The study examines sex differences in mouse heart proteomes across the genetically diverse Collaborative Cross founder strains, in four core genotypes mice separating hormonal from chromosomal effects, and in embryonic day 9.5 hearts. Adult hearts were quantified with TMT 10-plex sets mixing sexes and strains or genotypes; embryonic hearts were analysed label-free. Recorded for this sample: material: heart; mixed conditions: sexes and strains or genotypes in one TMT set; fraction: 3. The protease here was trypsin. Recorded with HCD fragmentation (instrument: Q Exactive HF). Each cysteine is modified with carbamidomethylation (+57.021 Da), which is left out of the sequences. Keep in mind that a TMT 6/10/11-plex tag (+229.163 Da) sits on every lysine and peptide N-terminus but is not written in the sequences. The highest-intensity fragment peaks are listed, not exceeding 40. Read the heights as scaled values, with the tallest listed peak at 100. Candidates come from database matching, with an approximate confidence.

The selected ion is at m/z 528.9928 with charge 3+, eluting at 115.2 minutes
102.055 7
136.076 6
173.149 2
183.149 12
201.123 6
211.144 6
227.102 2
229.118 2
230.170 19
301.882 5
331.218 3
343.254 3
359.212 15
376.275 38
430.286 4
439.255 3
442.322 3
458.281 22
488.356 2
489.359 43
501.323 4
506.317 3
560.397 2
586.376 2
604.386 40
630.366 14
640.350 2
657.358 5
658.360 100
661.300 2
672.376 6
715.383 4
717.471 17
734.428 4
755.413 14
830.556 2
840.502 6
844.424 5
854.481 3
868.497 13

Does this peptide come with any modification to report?
No modification to report.

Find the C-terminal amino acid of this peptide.
Residue: lysine (K).

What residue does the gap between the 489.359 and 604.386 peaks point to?
Measured gap 115.027 versus residue mass 115.027: a match to aspartate (D).

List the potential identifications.
#1 EVAEPLLDLK	very high

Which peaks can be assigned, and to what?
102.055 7 E immonium
136.076 6 unassigned
173.149 2 unassigned
183.149 12 PL-CO internal
201.123 6 LD-CO internal
211.144 6 PL internal
227.102 2 EP internal
229.118 2 LD internal
230.170 19 cleaved tag
301.882 5 unassigned
331.218 3 a1
343.254 3 unassigned
359.212 15 b1
376.275 38 y1
430.286 4 a2
439.255 3 PLLD internal
442.322 3 unassigned
458.281 22 b2
488.356 2 unassigned
489.359 43 y2
501.323 4 a3
506.317 3 unassigned
560.397 2 unassigned
586.376 2 y3-H2O
604.386 40 y3
630.366 14 a4
640.350 2 b4-H2O
657.358 5 unassigned
658.360 100 b4
661.300 2 unassigned
672.376 6 unassigned
715.383 4 unassigned
717.471 17 y4
734.428 4 unassigned
755.413 14 b5
830.556 2 y5
840.502 6 a6
844.424 5 unassigned
854.481 3 unassigned
868.497 13 b6

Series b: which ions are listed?
b1, b2, b4, b5 and b6.

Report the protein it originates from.
FH1/FH2 domain-containing protein 3 (Fhod3, Q76LL6), residues 1218 to 1227.